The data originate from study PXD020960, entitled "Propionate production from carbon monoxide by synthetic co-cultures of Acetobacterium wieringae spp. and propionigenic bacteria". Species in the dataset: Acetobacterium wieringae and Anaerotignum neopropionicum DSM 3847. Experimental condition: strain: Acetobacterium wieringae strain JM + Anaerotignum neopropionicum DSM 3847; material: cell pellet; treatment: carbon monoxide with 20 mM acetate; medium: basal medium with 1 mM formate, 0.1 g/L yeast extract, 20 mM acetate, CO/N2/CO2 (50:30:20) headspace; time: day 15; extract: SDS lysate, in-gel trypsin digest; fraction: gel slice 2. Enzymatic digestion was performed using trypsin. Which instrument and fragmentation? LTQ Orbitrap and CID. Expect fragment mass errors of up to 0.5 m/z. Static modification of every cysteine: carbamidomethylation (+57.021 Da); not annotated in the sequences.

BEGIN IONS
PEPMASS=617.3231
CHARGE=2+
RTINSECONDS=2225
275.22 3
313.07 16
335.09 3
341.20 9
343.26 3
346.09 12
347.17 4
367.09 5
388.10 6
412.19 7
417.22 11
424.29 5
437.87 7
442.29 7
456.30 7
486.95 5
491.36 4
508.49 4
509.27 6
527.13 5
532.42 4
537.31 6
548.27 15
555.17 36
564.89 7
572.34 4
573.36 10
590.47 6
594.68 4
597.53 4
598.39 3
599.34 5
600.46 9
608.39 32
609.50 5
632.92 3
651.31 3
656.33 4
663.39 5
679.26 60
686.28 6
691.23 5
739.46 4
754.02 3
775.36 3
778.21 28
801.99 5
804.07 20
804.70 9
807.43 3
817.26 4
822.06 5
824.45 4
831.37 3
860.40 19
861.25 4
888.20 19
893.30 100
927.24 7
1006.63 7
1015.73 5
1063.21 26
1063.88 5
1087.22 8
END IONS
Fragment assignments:
346.09 → y4
417.22 → y5 +A
548.27 → y6 +M
679.26 → y7 +M
778.21 → y8 +V
893.30 → y9 +D
1063.21 → y11 +GI
341.20 → b4
456.30 → b5 +D
555.17 → b6 +V
686.28 → b7 +M
817.26 → b8 +M
888.20 → b9 +A
1087.22 → b12 +GAA
537.31 → b6-H2O
927.24 → b10-H2O
313.07 → a4
860.40 → a9
608.39 → precursor-H2O^2
Proposed sequence: GLGIDVMMAGAAK (99%)
Formula: C52H92N14O16S2; Precursor error: +4.8 ppm; Share of listed intensity explained: 64%; Cleavages seen: 8 of 12; Taxon: Acetobacterium wieringae; Observed mass: 1232.632 Da; Residues the ladder does not order: G1-L2, G3-I4, G10-A12